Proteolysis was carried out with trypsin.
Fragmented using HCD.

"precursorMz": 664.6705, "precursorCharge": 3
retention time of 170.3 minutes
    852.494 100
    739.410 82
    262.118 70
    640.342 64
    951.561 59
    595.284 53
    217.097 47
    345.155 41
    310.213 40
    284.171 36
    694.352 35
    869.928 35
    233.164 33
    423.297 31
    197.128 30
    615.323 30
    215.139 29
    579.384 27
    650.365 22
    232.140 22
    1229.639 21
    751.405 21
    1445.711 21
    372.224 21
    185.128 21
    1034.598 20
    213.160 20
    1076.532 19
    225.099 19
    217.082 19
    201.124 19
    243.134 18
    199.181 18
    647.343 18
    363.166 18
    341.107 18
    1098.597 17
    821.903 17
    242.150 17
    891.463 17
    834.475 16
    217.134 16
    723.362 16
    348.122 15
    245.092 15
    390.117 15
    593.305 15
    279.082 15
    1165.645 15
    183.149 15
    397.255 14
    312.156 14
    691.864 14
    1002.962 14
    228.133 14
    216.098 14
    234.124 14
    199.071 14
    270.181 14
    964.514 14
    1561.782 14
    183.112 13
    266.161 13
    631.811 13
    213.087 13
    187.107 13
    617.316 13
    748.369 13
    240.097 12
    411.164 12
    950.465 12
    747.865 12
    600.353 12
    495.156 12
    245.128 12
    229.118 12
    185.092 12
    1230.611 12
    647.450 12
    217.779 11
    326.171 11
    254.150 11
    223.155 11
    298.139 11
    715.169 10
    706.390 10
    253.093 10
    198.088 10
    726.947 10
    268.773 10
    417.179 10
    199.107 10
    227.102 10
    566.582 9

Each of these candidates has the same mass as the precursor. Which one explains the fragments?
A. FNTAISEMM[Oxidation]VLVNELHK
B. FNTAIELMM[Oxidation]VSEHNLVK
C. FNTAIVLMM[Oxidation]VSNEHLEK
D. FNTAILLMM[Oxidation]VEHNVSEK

Choice A (FNTAISEMM[Oxidation]VLVNELHK). In terms of matched b and y ions, the counts are 13 for A, 5 for B, 4 for C and 4 for D.

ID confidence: 90%
Alternative assignments: FNTAISEM[Oxidation]MVLVNELHK (confidence 5%)
Interpreted peaks under the best match:
ion	m/z
y2+	284.171
y3+	397.255
y5+	640.342
y6+	739.410
y7+	852.494
y8+	951.561
y9+	1098.597
y10+	1229.639
y10++	615.323
y12+	1445.711
y12++	723.362
b2+	262.118
b3+	363.166
y2-H2O+	266.161
y7-H2O+	834.475
y9-CH4SO+	1034.598
y10-CH4SO+	1165.645
b2-NH3+	245.092
b3-H2O+	345.155
b4-NH3+	417.179
a2+	234.124
int. SEM	348.122
int. SEMM[Oxidation]	495.156